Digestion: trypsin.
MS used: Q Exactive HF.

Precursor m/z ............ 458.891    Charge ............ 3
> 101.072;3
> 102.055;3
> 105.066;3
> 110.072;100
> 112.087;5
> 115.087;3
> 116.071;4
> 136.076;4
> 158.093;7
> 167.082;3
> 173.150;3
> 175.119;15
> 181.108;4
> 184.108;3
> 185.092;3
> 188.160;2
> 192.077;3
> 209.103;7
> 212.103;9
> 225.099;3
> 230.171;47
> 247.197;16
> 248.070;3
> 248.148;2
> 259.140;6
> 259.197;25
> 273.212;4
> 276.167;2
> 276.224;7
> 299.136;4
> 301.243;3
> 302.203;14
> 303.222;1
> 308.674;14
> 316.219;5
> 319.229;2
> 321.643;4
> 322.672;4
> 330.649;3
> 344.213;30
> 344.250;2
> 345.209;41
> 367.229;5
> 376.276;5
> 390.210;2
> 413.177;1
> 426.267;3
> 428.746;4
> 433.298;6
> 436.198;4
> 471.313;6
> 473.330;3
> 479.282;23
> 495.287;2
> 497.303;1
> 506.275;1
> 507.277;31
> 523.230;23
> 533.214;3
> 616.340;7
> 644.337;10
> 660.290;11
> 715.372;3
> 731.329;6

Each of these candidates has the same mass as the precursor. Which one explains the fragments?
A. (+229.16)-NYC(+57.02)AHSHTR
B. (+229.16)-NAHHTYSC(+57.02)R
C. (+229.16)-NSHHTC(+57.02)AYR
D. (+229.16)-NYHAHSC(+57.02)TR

D, (+229.16)-NYHAHSC(+57.02)TR.

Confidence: very high
Peak labels: 110.072 (imm. H), 230.171 (cleaved tag), 507.277 (b2+), 344.213 (b1+), 523.230 (y4+), 479.282 (a2+), 175.119 (y1+), 660.290 (y5+), 644.337 (b3+), 158.093 (y1-NH3+), 616.340 (a3+), 209.103 (int(HA)), 731.329 (y6+), 259.140 (y2-NH3+), 112.087 (imm. R-NH3), 316.219 (a1+), 322.672 (b3++), 136.076 (imm. Y), 436.198 (y3+), 181.108 (int(HA-CO)), 321.643 (y5-H2O++), 225.099 (int(HS)), 715.372 (b4+), 248.070 (int(SC(+57.02))), 330.649 (y5++), 276.167 (y2+)